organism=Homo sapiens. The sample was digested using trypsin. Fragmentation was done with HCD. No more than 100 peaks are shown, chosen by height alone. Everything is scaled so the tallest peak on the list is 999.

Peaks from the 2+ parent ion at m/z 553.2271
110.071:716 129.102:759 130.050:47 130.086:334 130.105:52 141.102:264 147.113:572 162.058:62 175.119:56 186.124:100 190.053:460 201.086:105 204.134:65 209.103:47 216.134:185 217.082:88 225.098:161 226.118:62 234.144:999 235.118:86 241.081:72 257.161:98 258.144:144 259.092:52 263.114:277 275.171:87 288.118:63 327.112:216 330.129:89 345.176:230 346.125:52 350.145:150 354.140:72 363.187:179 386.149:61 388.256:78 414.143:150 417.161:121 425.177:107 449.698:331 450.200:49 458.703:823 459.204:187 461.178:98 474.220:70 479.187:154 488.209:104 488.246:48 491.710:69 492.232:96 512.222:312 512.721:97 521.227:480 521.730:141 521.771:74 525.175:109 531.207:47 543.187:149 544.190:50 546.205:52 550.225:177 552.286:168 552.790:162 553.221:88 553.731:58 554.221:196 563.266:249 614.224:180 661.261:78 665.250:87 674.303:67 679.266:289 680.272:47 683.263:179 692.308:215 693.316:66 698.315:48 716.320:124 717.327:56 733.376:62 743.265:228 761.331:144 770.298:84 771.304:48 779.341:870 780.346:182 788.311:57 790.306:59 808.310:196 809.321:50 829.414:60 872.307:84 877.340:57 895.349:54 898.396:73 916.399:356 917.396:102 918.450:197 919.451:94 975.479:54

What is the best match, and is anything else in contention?
[+42.0106]-M[+15.9949]HSEAEESK 99%

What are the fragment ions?
234.144 [y2] | 779.341 [y7] | 458.703 [y8^2] | 129.102 [y1-H2O] | 110.071 [Imm-H] | 147.113 [y1] | 521.227 [parent-CH4SO^2] | 190.053 [b1] | 916.399 [y8] | 130.086 [y1-NH3] | 449.698 [y8-H2O^2] | 679.266 [b6-CH4SO] | 263.114 [b2-CH4SO] | 563.266 [y5] | 345.176 [y3-H2O] | 743.265 [b6] | 327.112 [b2] | 692.308 [y6] | 808.310 [b7-CH4SO] | 459.204 [y8^2 13C] | 216.134 [y2-H2O] | 780.346 [y7 13C] | 614.224 [b5] | 363.187 [y3] | 550.225 [b5-CH4SO] | 225.098 [int(HS)] | 479.187 [b4-CH4SO] | 350.145 [b3-CH4SO] | 414.143 [b3] | 543.187 [b4] | 761.331 [y7-H2O] | 521.730 [parent-CH4SO^2 13C] | 417.161 [int(SEAE)] | 525.175 [b4-H2O] | 425.177 [int(HSEA)] | 201.086 [int(EA)] | 917.396 [y8 13C] | 492.232 [y4] | 330.129 [int(EAE)] | 217.082 [int(SE)] | 872.307 [b7] | 898.396 [y8-H2O] | 241.081 [int(EE-H2O)] | 354.140 [int(HSE)] | 474.220 [y4-H2O] | 674.303 [y6-H2O] | 693.316 [y6 13C] | 288.118 [int(SEA)] | 162.058 [a1] | 386.149 [a3] | 346.125 [int(EES)] | 259.092 [int(EE)] | 130.105 [y1-H2O 13C] | 544.190 [b4 13C] | 450.200 [y8-H2O^2 13C] | 680.272 [b6-CH4SO 13C]

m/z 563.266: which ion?
The ion at m/z 563.266 is y5, corresponding to the last 5 residues (AEESK), charge 1+.

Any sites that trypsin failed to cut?
Count: 0.

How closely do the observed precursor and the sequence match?
The m/z calculates to 553.2270, so the error is +0.3 ppm.